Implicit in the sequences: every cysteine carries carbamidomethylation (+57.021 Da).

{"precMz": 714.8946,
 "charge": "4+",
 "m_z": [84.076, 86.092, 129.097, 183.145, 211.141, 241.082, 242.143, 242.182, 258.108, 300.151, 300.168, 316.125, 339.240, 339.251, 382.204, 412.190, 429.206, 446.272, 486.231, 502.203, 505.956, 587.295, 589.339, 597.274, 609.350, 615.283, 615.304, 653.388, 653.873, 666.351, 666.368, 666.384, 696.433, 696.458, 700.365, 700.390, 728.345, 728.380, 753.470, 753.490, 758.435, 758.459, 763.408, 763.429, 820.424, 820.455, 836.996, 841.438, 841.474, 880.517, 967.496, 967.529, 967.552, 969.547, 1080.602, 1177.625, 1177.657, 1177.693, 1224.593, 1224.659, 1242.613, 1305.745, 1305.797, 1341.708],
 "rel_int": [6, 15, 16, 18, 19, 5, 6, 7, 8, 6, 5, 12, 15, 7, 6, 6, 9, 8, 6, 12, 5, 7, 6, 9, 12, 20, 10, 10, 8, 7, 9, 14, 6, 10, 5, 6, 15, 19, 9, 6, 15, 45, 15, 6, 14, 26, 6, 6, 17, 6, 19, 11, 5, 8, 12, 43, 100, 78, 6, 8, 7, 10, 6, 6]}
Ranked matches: {"IGEWELIQESGVPLKPLFGPGYTGIR": "very strong, 99%"}
Modifications: none; Bond coverage: 15 of 25; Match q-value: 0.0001; From protein: Ubiquitin carboxyl-terminal hydrolase 5 (USP5, P45974); Residues: 304-329; Organism: Homo sapiens; Residues the ladder does not order: I1-E3, Q8-G11, P13-L14, G21-Y22, T23-I25
Peak identities: 446.272 (y_4), 666.351 (y_6), 763.408 (y_7), 382.204 (y_7(2+)), 820.424 (y_8), 967.496 (y_9), 1080.602 (y_10), 1177.625 (y_11), 1305.745 (y_12), 758.435 (y_14(2+)), 505.956 (y_14(3+)), 300.151 (b_3), 486.231 (b_4), 615.283 (b_5), 841.438 (b_7), 1242.613 (b_11), 1341.708 (b_25(2+)), 1177.657 (y_22-NH3(2+)), 597.274 (b_5-H2O), 1224.593 (b_11-H2O), 339.240 (int(PLK))

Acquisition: The material is from Homo sapiens. Digestion of the proteins employed trypsin. The measurements were made on TripleTOF 5600.